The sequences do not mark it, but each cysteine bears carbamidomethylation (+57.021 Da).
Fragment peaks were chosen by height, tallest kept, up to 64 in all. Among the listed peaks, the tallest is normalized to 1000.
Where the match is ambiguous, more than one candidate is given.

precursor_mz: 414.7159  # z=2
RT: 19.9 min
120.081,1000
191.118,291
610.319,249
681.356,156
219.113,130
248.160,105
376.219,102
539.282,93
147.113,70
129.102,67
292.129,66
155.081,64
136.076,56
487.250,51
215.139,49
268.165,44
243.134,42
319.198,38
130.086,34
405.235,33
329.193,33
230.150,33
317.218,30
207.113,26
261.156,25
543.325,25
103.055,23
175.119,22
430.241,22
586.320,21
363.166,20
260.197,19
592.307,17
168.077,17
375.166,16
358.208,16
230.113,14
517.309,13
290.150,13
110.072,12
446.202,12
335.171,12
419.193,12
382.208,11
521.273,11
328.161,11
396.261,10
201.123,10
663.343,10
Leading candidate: FAAYGATK - 0.99
Mods: none
Share of listed intensity explained: 80%
Bond coverage: 7 of 7
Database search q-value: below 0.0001
Neutral mass: 827.417 Da
Residues whose order the peaks leave open: none
Assignments: imm. F (120.08), y1-H2O (129.10), y1-NH3 (130.09), imm. Y (136.08), y1 (147.11), a2 (191.12), b2 (219.11), int(GAT) (230.11), y2-H2O (230.15), y2 (248.16), b3 (290.15), int(AYG) (292.13), y3 (319.20), y4-H2O (358.21), int(AAYG) (363.17), y4 (376.22), y5-H2O (521.27), y5 (539.28), y6-H2O (592.31), y6 (610.32), y7-H2O (663.34), y7 (681.36)

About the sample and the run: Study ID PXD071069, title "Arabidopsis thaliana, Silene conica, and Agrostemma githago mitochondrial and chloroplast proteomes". Sample conditions: organism: Arabidopsis thaliana; strain: Col-0; material: purified chloroplasts from rosette leaves; time: about 9 weeks after sowing; medium: potting mix, short day (10 h light); extract: PreOmics iST lysis, S-trap tryptic digest. Proteins were cut into peptides with trypsin. Measured on Q Exactive HF (HCD).